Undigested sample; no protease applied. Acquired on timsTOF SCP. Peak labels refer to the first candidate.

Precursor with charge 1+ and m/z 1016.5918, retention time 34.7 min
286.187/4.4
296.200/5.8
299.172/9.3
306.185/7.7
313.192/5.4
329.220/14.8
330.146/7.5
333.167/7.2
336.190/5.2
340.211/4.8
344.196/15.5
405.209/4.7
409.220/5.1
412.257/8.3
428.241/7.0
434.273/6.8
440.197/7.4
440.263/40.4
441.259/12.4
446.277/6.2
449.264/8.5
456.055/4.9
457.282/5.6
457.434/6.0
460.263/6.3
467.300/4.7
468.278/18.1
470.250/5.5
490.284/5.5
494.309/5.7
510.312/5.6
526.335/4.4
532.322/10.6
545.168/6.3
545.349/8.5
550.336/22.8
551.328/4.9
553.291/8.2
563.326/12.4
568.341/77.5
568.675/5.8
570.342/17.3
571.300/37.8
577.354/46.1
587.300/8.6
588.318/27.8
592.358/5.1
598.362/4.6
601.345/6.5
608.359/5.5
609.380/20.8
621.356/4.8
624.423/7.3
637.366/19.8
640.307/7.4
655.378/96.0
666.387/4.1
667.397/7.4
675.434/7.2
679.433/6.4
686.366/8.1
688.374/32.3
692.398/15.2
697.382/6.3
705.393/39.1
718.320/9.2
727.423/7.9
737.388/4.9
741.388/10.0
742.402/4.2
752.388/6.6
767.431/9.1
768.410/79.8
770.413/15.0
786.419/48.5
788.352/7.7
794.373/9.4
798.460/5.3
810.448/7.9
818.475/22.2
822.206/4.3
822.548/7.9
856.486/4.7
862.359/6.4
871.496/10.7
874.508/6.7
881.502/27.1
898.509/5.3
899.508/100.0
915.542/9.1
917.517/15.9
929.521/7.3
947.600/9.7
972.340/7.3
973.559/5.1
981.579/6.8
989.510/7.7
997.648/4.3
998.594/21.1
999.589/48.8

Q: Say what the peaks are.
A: y3-H2O = 344.20; a4 = 412.26; b4 = 440.26; b4 13C = 441.26; int. LQKS = 457.28; int. KSMI = 460.26; int. PLQK = 467.30; b5-H2O = 550.34; b5-NH3 = 551.33; b5 = 568.34; y5 = 577.35; b6-H2O = 637.37; b6 = 655.38; y6-NH3 = 688.37; y6 = 705.39; b7-H2O = 768.41; b7 = 786.42; y7 = 818.48; a8 = 871.50; b8-H2O = 881.50; y8-NH3 = 898.51; b8 = 899.51; y8 = 915.54; precursor-H2O = 998.59; precursor-NH3 = 999.59

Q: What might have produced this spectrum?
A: TPLQKSMIV - 0.99

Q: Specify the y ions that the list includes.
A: y5, y6, y7 and y8.

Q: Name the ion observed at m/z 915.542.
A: The ion y8 gives the peak at m/z 915.542; it corresponds to the last 8 residues (PLQKSMIV), charge 1+.